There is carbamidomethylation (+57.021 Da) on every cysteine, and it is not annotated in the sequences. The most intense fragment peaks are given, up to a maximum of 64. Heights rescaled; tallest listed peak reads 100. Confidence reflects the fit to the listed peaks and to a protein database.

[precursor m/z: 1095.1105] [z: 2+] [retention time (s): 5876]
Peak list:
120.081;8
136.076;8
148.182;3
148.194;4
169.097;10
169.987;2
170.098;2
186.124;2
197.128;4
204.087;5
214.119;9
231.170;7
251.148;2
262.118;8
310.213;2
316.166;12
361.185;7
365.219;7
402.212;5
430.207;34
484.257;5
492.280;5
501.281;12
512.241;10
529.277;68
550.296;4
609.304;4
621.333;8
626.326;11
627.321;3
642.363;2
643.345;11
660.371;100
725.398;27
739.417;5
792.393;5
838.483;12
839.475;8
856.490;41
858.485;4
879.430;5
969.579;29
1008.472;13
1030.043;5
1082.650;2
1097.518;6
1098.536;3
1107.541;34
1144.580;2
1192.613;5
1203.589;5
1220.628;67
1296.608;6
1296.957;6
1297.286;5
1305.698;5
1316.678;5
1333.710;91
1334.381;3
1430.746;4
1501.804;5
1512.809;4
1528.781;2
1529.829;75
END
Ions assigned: [(231.170, "y2+"), (492.280, "y4+"), (660.371, "y6+"), (856.490, "y8+"), (969.579, "y9+"), (1082.650, "y10+"), (251.148, "b2+"), (550.296, "b5+"), (621.333, "b6+"), (792.393, "b8+"), (879.430, "b9+"), (1008.472, "b10+"), (1107.541, "b11+"), (1220.628, "b12+"), (1333.710, "b13+"), (1430.746, "b14+"), (1529.829, "b15+"), (643.345, "y6-NH3+"), (1203.589, "b12-NH3+"), (1316.678, "b13-NH3+"), (1512.809, "b15-NH3+"), (169.097, "int(PA)"), (186.124, "int(NV-CO)"), (197.128, "int(PV)"), (214.119, "int(NV)"), (262.118, "int(FN)"), (310.213, "int(LPV)"), (316.166, "int(PAF)"), (361.185, "int(FNV)"), (365.219, "int(PVPA)"), (430.207, "int(PAFN)"), (529.277, "int(PAFNV)"), (626.326, "int(PVPAFN)"), (120.081, "imm F"), (170.098, "int(PA) M+1")]
Matches:
  HIADLAGNSEVILPVPAFNVI 0.99
Mods: none; Protein's organism: Homo sapiens; Precursor neutral mass: 2188.206 Da; Order taken from the database: H1-I2, A3-L5, G7-N8, P16-A17, F18-N19, V20-I21

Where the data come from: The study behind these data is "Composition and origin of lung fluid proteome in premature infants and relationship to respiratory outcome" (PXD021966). Organism(s): Homo sapiens. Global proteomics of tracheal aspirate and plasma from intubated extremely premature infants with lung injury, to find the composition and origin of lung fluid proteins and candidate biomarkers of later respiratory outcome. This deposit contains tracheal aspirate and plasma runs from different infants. Proteolytic enzyme: trypsin. Peptides were fragmented with HCD and the spectra were recorded on Q Exactive.